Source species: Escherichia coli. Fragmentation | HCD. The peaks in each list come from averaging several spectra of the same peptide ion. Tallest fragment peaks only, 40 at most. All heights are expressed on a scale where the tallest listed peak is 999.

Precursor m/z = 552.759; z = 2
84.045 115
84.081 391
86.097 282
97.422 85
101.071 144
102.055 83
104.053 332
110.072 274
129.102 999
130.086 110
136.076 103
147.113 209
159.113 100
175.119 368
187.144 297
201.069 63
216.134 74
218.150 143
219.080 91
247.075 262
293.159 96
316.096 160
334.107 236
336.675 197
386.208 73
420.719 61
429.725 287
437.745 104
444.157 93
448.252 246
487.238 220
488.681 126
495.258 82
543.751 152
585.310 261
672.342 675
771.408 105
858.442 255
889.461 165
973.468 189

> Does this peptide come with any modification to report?
The answer is no.

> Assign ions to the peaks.
175.119 [y1], 448.252 [y4], 585.310 [y5], 293.159 [y5++], 672.342 [y6], 336.675 [y6++], 771.408 [y7], 386.208 [y7++], 858.442 [y8], 429.725 [y8++], 973.468 [y9], 487.238 [y9++], 247.075 [b2], 334.107 [b3], 420.719 [y8-H2O++], 316.096 [b3-H2O], 219.080 [a2], 543.751 [precursor-H2O++], 104.053 [immonium M], 110.072 [immonium H]

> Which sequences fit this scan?
MDSVSHSVSR
Confidence: firm